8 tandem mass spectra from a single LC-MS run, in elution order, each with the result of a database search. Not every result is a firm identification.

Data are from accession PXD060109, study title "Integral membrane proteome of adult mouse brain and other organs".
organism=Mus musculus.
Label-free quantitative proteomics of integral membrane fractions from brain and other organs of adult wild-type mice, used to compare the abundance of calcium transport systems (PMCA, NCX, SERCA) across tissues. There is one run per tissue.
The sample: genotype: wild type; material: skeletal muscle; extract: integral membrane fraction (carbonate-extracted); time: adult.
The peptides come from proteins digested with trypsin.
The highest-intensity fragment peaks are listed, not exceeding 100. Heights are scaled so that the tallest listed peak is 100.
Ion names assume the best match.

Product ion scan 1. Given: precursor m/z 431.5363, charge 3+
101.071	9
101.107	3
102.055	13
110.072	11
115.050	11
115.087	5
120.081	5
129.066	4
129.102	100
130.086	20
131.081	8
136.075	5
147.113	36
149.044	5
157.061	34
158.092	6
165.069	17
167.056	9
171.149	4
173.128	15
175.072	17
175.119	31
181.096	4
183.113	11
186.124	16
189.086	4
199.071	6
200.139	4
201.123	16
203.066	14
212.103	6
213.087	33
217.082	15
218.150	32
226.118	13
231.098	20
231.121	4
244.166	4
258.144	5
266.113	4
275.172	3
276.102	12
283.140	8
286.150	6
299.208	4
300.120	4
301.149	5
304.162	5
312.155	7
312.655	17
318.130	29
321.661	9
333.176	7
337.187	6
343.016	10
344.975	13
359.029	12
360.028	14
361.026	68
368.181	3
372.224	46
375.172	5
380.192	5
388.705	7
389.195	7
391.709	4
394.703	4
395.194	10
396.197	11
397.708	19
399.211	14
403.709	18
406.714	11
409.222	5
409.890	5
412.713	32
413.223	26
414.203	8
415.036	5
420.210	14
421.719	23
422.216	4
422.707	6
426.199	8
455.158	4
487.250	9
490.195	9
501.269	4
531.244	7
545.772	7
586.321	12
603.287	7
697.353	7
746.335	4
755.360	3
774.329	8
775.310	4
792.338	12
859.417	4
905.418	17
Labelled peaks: 101.071: immonium Q; 101.107: immonium K; 102.055: immonium E; 129.102: y1-H2O+; 130.086: y1-NH3+; 147.113: y1+; 175.072: a2+; 200.139: y2-H2O+; 201.123: y2-NH3+; 203.066: b2+; 218.150: y2+; 333.176: y3+; 420.210: y4+; 501.269: b5+; 531.244: y5-NH3+; 545.772: y10++; 603.287: y11++; 774.329: y7-H2O+; 775.310: y7-NH3+; 792.338: y7+; 905.418: y8+
Top candidate: SDGKIS(+27.99)EQSDAK
Match confidence: strong, 85%
Molecular formula: C51H85N15O24
Precursor neutral mass: 1291.587 Da

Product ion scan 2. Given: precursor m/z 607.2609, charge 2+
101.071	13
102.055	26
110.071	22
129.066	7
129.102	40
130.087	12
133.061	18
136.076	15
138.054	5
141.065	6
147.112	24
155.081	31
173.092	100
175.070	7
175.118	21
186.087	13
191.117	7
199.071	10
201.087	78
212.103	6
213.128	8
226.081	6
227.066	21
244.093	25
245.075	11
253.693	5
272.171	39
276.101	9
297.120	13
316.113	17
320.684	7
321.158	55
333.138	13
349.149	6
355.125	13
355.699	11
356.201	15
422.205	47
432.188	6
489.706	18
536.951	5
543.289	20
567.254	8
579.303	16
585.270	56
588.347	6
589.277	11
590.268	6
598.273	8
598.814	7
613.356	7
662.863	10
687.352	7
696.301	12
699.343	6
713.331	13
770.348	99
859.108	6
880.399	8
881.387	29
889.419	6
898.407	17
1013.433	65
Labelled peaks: 101.071: immonium Q; 102.055: immonium E; 129.102: y1-H2O+; 130.087: y1-NH3+; 136.076: immonium Y; 147.112: y1+; 173.092: a2+; 186.087: int(QG); 201.087: b2+; 227.066: int(ED-H2O); 244.093: int(DQ); 245.075: int(ED); 276.101: int(TC(+71.04)); 316.113: b3+; 321.158: y2+; 349.149: int(GQY); 422.205: y3+; 567.254: y4-H2O+; 585.270: y4+; 696.301: y5-NH3+; 713.331: y5+; 770.348: y6+; 880.399: y7-H2O+; 881.387: y7-NH3+; 898.407: y7+; 1013.433: y8+
Top candidate: AEDQGQYTC(+71.04)K
Match confidence: strong, 90%
Molecular formula: C49H76N14O20S
Precursor neutral mass: 1212.507 Da

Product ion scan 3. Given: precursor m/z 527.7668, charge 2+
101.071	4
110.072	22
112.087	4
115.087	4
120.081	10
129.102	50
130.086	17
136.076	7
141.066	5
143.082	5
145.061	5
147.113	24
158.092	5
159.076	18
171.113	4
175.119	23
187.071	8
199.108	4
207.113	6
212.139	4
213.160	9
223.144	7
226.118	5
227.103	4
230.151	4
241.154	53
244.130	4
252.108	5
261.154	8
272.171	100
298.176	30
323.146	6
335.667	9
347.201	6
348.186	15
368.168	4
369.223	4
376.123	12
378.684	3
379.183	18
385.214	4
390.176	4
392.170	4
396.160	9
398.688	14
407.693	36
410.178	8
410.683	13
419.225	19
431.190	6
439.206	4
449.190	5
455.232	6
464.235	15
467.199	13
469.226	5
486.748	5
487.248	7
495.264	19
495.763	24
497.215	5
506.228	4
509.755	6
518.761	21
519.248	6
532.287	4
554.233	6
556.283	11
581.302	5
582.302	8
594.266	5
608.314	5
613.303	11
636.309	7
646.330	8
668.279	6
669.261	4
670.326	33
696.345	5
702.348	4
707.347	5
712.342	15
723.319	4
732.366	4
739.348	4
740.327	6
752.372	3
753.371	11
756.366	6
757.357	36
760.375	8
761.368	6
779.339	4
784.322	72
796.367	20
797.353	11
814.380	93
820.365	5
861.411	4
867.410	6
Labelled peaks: 110.072: immonium H; 129.102: y1-H2O+; 130.086: y1-NH3+; 141.066: int(AS-H2O); 145.061: int(GS); 147.113: y1+; 159.076: int(AS); 171.113: int(LG); 213.160: a2+; 223.144: b2-H2O+; 241.154: b2+; 244.130: y2-NH3+; 252.108: int(GGH); 261.154: y2+; 298.176: b3+; 323.146: int(GGHA); 335.667: y7++; 348.186: y3+; 379.183: y8++; 398.688: y9-H2O++; 407.693: y9++; 410.178: int(HASN); 419.225: y4+; 455.232: y10-H2O++; 464.235: y10++; 518.761: prec-H2O++; 519.248: prec-NH3++; 556.283: y5+; 608.314: a7+; 613.303: y6+; 636.309: b7+; 670.326: y7+; 707.347: b8+; 739.348: y8-H2O+; 740.327: y8-NH3+; 757.357: y8+; 796.367: y9-H2O+; 797.353: y9-NH3+; 814.380: y9+
Top candidate: (+27.99)-VLGSGGHASNK
Match confidence: strong, 85%
Molecular formula: C43H71N15O16
Precursor neutral mass: 1053.519 Da

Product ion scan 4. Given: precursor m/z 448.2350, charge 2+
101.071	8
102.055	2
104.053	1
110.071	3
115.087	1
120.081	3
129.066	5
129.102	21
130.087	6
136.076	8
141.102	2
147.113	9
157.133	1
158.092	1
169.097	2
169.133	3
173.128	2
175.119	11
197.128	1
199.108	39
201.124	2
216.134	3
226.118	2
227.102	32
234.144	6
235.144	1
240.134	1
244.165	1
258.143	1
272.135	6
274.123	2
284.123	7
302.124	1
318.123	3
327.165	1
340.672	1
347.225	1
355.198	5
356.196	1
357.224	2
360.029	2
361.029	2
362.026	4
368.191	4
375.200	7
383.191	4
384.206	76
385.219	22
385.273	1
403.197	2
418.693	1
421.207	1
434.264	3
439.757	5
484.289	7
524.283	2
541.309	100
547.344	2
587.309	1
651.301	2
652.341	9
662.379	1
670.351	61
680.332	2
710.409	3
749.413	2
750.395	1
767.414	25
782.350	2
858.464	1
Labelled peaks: 101.071: a2+; 102.055: immonium E; 129.066: b2+; 141.102: int(AP-CO); 158.092: y1-NH3+; 169.097: int(AP); 175.119: y1+; 199.108: int(PE-CO); 226.118: b3+; 227.102: int(PE); 272.135: y2+; 284.123: int(PEG); 327.165: y6-NH3++; 368.191: y3-NH3+; 375.200: y7-H2O++; 383.191: int(PEGV); 384.206: y7++; 385.219: y3+; 484.289: y4+; 524.283: y5-NH3+; 541.309: y5+; 652.341: y6-H2O+; 670.351: y6+
Top candidate: GAPEGVID(-18.01)R
Match confidence: strong, 90%
Molecular formula: C38H62N12O13
Precursor neutral mass: 894.455 Da

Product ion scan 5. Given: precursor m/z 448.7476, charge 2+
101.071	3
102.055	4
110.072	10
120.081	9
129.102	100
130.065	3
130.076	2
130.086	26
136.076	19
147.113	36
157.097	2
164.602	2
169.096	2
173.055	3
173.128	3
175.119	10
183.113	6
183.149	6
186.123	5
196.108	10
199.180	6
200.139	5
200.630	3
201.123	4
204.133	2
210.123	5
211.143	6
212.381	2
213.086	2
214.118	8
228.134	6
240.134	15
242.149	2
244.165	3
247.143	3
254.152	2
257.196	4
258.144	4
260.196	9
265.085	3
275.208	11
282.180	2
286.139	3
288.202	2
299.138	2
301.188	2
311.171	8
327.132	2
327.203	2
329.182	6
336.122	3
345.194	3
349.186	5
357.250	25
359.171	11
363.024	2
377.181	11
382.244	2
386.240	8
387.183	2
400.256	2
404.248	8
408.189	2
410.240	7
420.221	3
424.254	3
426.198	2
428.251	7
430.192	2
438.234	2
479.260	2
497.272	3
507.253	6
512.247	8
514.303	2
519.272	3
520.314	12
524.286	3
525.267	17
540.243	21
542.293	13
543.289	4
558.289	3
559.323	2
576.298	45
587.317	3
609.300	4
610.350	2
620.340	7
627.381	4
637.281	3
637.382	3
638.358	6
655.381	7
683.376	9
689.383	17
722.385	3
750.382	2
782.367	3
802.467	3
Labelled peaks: 129.102: y1-H2O+; 130.086: y1-NH3+; 136.076: immonium Y; 147.113: y1+; 186.123: a2+; 196.108: b2-H2O+; 214.118: b2+; 260.196: y2+; 349.186: a3+; 357.250: y3+; 359.171: b3-H2O+; 377.181: b3+; 512.247: a4+; 520.314: y4+; 540.243: b4+; 683.376: y5+; 722.385: a6+; 750.382: b6+
Top candidate: (+27.99)-GKYYPLK
Match confidence: strong, 85%
Molecular formula: C44H65N9O11
Precursor neutral mass: 895.481 Da

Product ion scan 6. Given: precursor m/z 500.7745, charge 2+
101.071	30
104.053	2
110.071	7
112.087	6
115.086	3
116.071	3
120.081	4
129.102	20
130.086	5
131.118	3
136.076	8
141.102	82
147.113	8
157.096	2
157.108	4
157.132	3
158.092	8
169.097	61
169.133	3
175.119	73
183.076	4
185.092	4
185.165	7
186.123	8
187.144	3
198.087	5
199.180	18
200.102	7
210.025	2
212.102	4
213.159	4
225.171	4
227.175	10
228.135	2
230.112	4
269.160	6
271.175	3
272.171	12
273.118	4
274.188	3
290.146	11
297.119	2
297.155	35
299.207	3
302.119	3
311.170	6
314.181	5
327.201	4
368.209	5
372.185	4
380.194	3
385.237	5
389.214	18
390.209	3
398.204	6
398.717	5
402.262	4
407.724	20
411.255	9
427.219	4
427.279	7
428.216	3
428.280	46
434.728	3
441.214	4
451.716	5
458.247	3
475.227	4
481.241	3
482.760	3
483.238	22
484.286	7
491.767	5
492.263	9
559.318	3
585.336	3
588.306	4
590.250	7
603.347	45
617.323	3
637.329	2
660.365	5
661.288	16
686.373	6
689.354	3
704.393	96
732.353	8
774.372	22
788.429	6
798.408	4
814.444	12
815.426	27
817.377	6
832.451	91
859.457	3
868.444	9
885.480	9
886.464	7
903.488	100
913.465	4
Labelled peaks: 101.071: immonium Q; 112.087: immonium R-NH3; 141.102: a2+; 157.108: y1-H2O+; 158.092: y1-NH3+; 169.097: b2+; 175.119: y1+; 185.165: int(LV-CO); 200.102: int(AQ); 212.102: int(QT-H2O); 213.159: int(LV); 230.112: int(QT); 269.160: a3+; 273.118: y2-NH3+; 290.146: y2+; 297.155: b3+; 372.185: y3-NH3+; 380.194: b4-H2O+; 389.214: y3+; 398.204: b4+; 407.724: y7-H2O++; 481.241: b5-H2O+; 484.286: y4-H2O+; 491.767: prec-H2O++; 492.263: prec-NH3++; 585.336: y5-H2O+; 603.347: y5+; 704.393: y6+; 814.444: y7-H2O+; 815.426: y7-NH3+; 832.451: y7+; 885.480: y8-H2O+; 886.464: y8-NH3+; 903.488: y8+
Top candidate: PAQTTLVDR
Match confidence: very strong, 99%
Molecular formula: C42H73N13O15
Precursor neutral mass: 999.534 Da

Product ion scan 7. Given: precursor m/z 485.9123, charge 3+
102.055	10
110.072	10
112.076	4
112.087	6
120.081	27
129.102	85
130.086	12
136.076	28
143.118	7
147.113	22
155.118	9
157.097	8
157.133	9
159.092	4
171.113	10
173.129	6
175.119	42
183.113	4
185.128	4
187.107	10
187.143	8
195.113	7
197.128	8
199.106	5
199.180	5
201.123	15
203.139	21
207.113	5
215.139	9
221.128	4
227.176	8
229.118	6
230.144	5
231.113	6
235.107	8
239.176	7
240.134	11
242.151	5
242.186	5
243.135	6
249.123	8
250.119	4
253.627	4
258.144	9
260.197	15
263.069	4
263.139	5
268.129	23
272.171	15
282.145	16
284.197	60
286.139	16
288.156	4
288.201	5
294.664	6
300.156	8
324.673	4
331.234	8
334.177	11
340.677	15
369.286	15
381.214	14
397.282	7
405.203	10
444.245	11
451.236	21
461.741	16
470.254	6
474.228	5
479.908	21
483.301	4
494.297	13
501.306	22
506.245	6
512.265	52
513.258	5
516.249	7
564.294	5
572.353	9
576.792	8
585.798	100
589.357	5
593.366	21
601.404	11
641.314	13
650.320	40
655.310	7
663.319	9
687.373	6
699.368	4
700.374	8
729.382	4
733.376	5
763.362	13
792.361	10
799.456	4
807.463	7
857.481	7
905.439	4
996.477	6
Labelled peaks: 102.055: immonium E; 112.087: immonium R-NH3; 120.081: immonium F; 129.102: a1+; 175.119: y1+; 187.143: int(TL-CO); 197.128: int(TL-H2O); 207.113: int(FS-CO); 215.139: int(TL); 221.128: int(FT-CO); 231.113: int(FT-H2O); 235.107: int(FS); 243.135: int(LE); 249.123: int(FT); 258.144: a2+; 268.129: b2-H2O+; 286.139: b2+; 340.677: y5++; 405.203: y6++; 461.741: y7++; 479.908: prec-H2O+++; 512.265: y8++; 516.249: b4-H2O+; 576.792: y9-H2O++; 585.798: y9++; 641.314: b10++; 650.320: y10++; 663.319: y5-NH3+; 792.361: y6-NH3+; 905.439: b7-H2O+
Top candidate: K(+27.99)EFTLEFSRDR
Match confidence: weak, 45%
Close rivals: (+27.99)-KEFTLEFSRDR (weak, 45%)
Same sequence; the site is what is uncertain.
Precursor neutral mass: 1454.715 Da

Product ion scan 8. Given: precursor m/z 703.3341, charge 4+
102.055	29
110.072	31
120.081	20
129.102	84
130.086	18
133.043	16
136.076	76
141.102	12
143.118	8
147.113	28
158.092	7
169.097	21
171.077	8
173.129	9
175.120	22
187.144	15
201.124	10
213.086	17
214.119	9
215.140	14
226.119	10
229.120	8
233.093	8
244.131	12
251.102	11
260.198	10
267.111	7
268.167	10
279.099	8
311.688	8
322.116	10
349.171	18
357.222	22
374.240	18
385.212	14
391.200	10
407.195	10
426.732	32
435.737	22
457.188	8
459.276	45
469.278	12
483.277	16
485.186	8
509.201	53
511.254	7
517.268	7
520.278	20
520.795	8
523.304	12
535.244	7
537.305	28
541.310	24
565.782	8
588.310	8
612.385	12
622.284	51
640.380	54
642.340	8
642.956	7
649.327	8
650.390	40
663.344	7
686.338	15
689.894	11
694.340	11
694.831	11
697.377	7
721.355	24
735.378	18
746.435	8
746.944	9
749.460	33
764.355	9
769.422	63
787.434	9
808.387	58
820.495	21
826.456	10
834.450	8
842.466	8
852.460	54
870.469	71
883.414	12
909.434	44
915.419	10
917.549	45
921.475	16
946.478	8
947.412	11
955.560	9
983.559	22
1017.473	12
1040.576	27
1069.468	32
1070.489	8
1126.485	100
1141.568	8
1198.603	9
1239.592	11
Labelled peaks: 102.055: immonium E; 110.072: immonium H; 129.102: y1-H2O+; 130.086: y1-NH3+; 136.076: immonium Y; 147.113: y1+; 251.102: a2+; 260.198: y2+; 268.167: int(PAV); 279.099: b2+; 374.240: y3+; 391.200: int(LYN); 407.195: b3+; 459.276: y8++; 520.278: b4+; 537.305: y4+; 649.327: b5+; 650.390: y5+; 721.355: y18+++; 749.460: y6+; 764.355: b6+; 820.495: y7+; 917.549: y8+; 947.412: b15++
Top candidate: YDKIEDM(+31.99)AM(+15.99)MTHLHEPAVLYNLK
Match confidence: very weak, 35%
Close rivals: YDKIEDM(+31.99)AMM(+15.99)THLHEPAVLYNLK (very weak, 25%); YDKIEDMAM(+31.99)M(+15.99)THLHEPAVLYNLK (very weak, 25%)
Same sequence; the site is what is uncertain.
Precursor neutral mass: 2809.307 Da